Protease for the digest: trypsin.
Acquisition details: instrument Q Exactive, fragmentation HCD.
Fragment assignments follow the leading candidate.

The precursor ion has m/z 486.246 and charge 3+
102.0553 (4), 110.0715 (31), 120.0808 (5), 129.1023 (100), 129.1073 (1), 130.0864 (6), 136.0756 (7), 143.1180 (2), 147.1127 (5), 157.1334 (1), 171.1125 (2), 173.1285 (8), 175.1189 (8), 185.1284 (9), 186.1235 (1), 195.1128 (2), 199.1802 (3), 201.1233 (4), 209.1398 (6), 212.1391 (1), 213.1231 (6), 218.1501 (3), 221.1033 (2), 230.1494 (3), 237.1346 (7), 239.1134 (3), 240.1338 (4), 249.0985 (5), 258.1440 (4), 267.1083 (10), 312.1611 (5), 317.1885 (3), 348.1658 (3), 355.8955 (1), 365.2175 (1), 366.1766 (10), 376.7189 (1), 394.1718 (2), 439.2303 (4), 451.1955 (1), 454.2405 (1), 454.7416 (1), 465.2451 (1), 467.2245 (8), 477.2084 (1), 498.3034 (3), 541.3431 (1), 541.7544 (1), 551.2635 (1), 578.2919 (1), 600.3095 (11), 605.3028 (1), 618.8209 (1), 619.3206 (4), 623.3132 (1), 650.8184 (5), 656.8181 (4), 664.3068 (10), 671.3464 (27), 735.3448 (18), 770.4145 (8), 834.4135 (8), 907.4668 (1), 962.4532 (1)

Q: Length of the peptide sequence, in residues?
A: Its length is 13 residues.

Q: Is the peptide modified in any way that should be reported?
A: Yes, list carbamidomethylation on the N-terminus and oxidation on M11.

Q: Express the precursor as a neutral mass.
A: (m/z − 1.00728) × 3 = 1455.716 Da.

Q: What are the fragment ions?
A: y1 175.12; y3 451.20; y6 664.31; y7 735.34; y8 834.41; y12(2+) 650.82; b2 258.14; b5 623.31; b5(2+) 312.16; b9 907.47; y6-64 600.31; y7-64 671.35; y8-64 770.41; y10-18(2+) 541.75; y12-64(2+) 618.82; b2-18 240.13; b5-18 605.30; a1 129.10; a2 230.15; int(VA-28) 143.12; int(VA) 171.11; int(TV-28) 173.13; int(TV) 201.12; int(HV-28) 209.14; int(HV) 237.13; int(EH-28) 239.11; int(EH-18) 249.10; int(EH) 267.11; int(VEH-18) 348.17; int(VEH) 366.18; int(VEHV) 465.25; int(TVEH) 467.22; imm(E) 102.06; imm(H) 110.07

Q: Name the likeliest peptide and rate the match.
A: [+57.0215]-VTVEHVAGGVM[+15.9949]ER [90%]

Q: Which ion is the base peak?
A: The ion a1 gives the peak at m/z 129.1023; it corresponds to the first residue (V), charge 1+, minus CO.

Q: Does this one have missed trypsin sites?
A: Zero missed sites.

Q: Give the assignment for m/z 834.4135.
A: The peak at m/z 834.4135 is y8: the last 8 residues (VAGGVMER), charge 1+.

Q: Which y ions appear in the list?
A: y1, y3, y6, y7, y8 and y12.